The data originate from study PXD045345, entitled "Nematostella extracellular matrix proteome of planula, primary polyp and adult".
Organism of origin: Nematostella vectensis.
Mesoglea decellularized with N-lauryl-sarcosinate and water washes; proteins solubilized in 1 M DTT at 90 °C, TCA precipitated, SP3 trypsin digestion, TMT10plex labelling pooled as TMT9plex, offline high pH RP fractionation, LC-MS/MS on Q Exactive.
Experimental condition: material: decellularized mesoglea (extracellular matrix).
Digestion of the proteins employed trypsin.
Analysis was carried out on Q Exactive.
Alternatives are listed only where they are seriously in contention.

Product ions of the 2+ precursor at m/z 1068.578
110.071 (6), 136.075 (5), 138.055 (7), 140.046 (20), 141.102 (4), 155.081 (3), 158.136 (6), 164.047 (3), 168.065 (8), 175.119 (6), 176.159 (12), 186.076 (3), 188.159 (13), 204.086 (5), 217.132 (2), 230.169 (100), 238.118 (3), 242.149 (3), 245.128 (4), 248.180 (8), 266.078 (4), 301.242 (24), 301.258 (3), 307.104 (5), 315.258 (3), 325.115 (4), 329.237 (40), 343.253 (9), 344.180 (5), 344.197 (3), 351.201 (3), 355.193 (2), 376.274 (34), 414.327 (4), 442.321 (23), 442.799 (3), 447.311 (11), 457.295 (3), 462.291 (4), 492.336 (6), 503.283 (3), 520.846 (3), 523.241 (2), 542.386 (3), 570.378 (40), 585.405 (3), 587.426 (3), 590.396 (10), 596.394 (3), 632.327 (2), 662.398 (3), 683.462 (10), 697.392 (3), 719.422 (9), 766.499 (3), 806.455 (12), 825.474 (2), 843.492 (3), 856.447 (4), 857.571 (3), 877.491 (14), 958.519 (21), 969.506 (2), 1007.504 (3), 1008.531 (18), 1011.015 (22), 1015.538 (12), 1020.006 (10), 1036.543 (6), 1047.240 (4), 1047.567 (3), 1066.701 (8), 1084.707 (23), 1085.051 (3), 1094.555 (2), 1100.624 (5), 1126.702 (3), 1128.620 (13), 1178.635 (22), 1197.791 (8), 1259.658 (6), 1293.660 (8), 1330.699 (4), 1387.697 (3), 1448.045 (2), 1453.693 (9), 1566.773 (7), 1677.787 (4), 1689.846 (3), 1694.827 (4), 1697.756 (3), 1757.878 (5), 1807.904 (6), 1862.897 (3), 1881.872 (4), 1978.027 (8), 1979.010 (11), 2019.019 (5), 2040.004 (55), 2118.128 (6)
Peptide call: (tmt)-VIQLC(cam)DGIMASGQSAK(tmt)
Confidence in the match: 99%
Molecular formula: C85[13C]8H160N22[15N]2O28S2
Monoisotopic mass: 2135.1484 Da
Explained intensity: 53%
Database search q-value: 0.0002
Protein's organism: Nematostella vectensis
Precursor neutral mass: 2135.141 Da
Stretches of unproven order: Q13-S14
Marked peaks:
  230.169 intact tag
  242.149 internal IQ
  301.242 a1+
  329.237 b1+
  376.274 y1+
  414.327 a2+
  442.321 b2+
  447.311 y2+
  542.386 a3+
  570.378 b3+
  662.398 y4+
  683.462 b4+
  719.422 y5+
  806.455 y6+
  825.474 b5-H2O+
  843.492 b5+
  877.491 y7+
  958.519 b6+
  1008.531 y8+
  1015.538 b7+
  1100.624 a8+
  1128.620 b8+
  1178.635 y10+
  1259.658 b9+
  1293.660 y11+
  1330.699 b10+
  1453.693 y12+
  1566.773 y13+
  1689.846 b14+
  1694.827 y14+
  1807.904 y15+